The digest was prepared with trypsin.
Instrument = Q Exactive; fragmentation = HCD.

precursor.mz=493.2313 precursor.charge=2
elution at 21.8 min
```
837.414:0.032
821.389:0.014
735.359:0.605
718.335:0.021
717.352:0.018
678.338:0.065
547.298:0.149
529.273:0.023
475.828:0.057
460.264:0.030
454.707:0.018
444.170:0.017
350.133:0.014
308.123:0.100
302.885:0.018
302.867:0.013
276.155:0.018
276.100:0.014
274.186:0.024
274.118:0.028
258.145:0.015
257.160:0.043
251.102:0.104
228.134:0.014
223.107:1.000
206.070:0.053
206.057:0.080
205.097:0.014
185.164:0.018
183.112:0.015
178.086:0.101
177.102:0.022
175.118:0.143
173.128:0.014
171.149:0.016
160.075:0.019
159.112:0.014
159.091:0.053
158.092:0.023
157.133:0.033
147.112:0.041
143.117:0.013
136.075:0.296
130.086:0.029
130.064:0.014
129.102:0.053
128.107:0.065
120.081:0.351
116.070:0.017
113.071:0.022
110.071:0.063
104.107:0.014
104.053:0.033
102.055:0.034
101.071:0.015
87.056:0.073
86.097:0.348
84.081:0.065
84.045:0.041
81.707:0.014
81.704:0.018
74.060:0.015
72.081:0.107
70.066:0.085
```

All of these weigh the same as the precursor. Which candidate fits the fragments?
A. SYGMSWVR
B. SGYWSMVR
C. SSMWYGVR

Chosen: A (SYGMSWVR). A count of matched b and y ions gives 8 for A, 4 for B and 2 for C.

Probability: 99%
Ions assigned: imm. V at 72.08, imm. M at 104.05, imm. Y at 136.08, y1-NH3 at 158.09, imm. W at 159.09, y1 at 175.12, a2 at 223.11, b2 at 251.10, y2-NH3 at 257.16, internal-SW at 274.12, y2 at 274.19, internal-GMS at 276.10, b3 at 308.12, y3 at 460.26, y4 at 547.30, y5 at 678.34, y6-H2O at 717.35, y6-NH3 at 718.34, y6 at 735.36